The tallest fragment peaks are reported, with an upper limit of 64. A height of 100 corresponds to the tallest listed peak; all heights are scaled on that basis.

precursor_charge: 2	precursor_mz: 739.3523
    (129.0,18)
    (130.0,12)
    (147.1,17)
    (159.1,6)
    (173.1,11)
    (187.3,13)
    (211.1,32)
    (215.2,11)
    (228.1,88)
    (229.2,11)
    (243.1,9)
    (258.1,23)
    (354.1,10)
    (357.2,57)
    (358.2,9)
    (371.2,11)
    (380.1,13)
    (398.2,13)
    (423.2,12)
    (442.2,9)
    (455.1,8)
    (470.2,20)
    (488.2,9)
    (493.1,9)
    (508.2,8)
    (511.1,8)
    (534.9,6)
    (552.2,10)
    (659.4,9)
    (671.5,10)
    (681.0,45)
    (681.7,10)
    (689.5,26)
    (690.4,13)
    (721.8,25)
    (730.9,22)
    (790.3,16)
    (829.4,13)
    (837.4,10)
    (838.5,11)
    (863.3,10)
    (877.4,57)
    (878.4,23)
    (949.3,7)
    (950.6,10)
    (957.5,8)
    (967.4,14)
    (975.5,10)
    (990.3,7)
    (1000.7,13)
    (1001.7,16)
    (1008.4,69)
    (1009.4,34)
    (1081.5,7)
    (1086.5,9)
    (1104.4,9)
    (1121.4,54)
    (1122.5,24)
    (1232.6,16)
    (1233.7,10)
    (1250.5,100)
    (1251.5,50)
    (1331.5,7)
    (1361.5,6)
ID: VQELMSTHEFEK
Reliability: near certain, 99%
Runners-up: none in contention
Modifications: none; Molecular formula: C64H100N16O22S; Monoisotopic mass: 1476.6919 Da; Error: -1.2 ppm; Intensity explained: 60%; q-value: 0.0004; Taxon: Mus musculus; Measured neutral mass: 1476.690 Da
Fragment assignments:
ion	m/z
y(1)	147.1
y(3)	423.2
y(4)	552.2
y(6)	790.3
y(7)	877.4
y(8)	1008.4
y(9)	1121.4
y(10)	1250.5
b(2)	228.1
b(3)	357.2
b(4)	470.2
b(11)	1331.5
y(1)-H2O	129.0
y(2)-H2O	258.1
y(8)-H2O	990.3
y(9)-NH3	1104.4
y(11)-NH3	1361.5
b(2)-NH3	211.1
a(4)	442.2
b(3) isotope	358.2
y(7) isotope	878.4
y(8) isotope	1009.4
y(9) isotope	1122.5
y(10) isotope	1251.5

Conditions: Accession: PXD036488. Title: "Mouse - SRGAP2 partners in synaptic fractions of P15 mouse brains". The sample analysed here came from Mus musculus. Sample details: strain: Swiss; material: brain synaptic membrane fraction; time: postnatal day 15; extract: co-immunoprecipitation, on-bead tryptic digest. Enzymatic digestion was performed using trypsin. Acquisition details: instrument Orbitrap Fusion, fragmentation HCD. Fragment m/z values are accurate only to about 0.5.